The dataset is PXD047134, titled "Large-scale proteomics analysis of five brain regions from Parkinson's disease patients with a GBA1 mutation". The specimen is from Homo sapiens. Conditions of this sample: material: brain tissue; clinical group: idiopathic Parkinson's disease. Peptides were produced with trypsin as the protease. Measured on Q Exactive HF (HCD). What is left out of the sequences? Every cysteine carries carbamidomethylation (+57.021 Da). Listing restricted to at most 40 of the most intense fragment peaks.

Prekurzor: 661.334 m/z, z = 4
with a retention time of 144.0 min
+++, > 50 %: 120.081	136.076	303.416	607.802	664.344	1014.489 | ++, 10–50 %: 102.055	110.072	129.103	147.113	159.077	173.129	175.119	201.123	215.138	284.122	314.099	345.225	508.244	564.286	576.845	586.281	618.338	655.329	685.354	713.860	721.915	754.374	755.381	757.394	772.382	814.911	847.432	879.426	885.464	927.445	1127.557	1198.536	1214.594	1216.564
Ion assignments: 102.055 (E immonium), 110.072 (H immonium), 173.129 (int SI-CO), 175.119 (y1), 201.123 (int SI), 284.122 (b3-NH3), 345.225 (y3), 564.286 (y10²⁺), 586.281 (b6), 607.802 (y11²⁺), 618.338 (y5), 655.329 (y12-H2O²⁺), 664.344 (y12²⁺), 685.354 (b7), 754.374 (b8-H2O), 757.394 (y14²⁺), 772.382 (b8), 814.911 (b16²⁺), 879.426 (y16²⁺), 885.464 (b9), 927.445 (y8), 1014.489 (y9), 1127.557 (y10), 1214.594 (y11), 1216.564 (b12)
Proposed peptide: KDGVADVSIEDSVISLSGDHCIIGR, 0.99
Matched intensity: 61%
Backbone bonds with an ion: 14 of 24
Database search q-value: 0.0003
Protein: Superoxide dismutase [Cu-Zn] (SOD1, P00441)
Residues: 92-116
Organism: Homo sapiens
Order not shown by the fragments: K1-D6, E10-D11, G18-H20, C21-I22, I23-G24